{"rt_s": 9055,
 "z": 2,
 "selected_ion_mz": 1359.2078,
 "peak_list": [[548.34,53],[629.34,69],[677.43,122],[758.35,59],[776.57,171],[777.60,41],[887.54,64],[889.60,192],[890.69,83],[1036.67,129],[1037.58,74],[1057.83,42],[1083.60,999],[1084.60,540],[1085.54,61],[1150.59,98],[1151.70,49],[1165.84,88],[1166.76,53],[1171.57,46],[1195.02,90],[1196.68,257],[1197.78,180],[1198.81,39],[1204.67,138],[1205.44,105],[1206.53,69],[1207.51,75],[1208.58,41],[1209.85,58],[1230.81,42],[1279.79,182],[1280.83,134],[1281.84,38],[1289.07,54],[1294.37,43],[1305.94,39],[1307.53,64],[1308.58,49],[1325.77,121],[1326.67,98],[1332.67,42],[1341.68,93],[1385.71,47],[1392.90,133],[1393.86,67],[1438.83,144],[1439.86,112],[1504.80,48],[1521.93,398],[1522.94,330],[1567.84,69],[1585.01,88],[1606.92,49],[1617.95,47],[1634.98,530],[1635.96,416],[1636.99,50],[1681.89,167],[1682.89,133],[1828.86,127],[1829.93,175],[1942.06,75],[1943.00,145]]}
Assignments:
- y5, 629.34
- y6 +E, 758.35
- y7 +E, 887.54
- y9 +PV, 1083.60
- y10 +I, 1196.68
- y11 +E, 1325.77
- y12 +L, 1438.83
- y13 +E, 1567.84
- y14 +N, 1681.89
- y15 +F, 1828.86
- b3 +[+304.2071]-SGV, 548.34
- b4 +E, 677.43
- b5 +V, 776.57
- b6 +L, 889.60
- b7 +F, 1036.67
- b8 +N, 1150.59
- b9 +E, 1279.79
- b10 +L, 1392.90
- b11 +E, 1521.93
- b12 +I, 1634.98
- b11-NH3, 1504.80
- b12-NH3, 1617.95
- a12, 1606.92
- b5 isotope, 777.60
- b6 isotope, 890.69
- b7 isotope, 1037.58
- y9 isotope, 1084.60
- b8 isotope, 1151.70
- y10 isotope, 1197.78
- b9 isotope, 1280.83
- y11 isotope, 1326.67
- b10 isotope, 1393.86
- y12 isotope, 1439.86
- b11 isotope, 1522.94
- b12 isotope, 1635.96
- y14 isotope, 1682.89
- y15 isotope, 1829.93
Call: [+304.2071]-SGVEVLFNELEIPVEEYSFGR, probability 0.99
Monoisotopic mass: 2716.3921 Da
Mass error: +3.3 ppm
Explained intensity: 79%
Cleavages seen: 13 of 20
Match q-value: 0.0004
Source protein: Unconventional myosin-Ib (MYO1B, O43795)
Taxon: Homo sapiens
Neutral mass: 2716.401 Da
Residues the ladder does not order: S1-V3, P13-V14, Y17-R21

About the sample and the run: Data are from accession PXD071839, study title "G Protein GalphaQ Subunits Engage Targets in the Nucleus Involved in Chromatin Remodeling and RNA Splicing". organism=Homo sapiens. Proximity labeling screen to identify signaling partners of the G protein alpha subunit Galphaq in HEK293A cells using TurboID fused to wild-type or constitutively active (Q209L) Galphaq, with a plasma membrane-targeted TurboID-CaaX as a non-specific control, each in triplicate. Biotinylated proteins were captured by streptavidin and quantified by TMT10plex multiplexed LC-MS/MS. Experimental condition: strain: HEK293A; material: cells; extract: streptavidin pulldown of biotinylated proteins; multiplexed conditions: Galphaq(Q209L)-TurboID, Galphaq(wild type)-TurboID, TurboID-CaaX control. Enzyme: trypsin. Note that the data were acquired on Orbitrap Fusion with CID fragmentation. Low-resolution MS/MS; allow 0.5 m/z on fragment masses.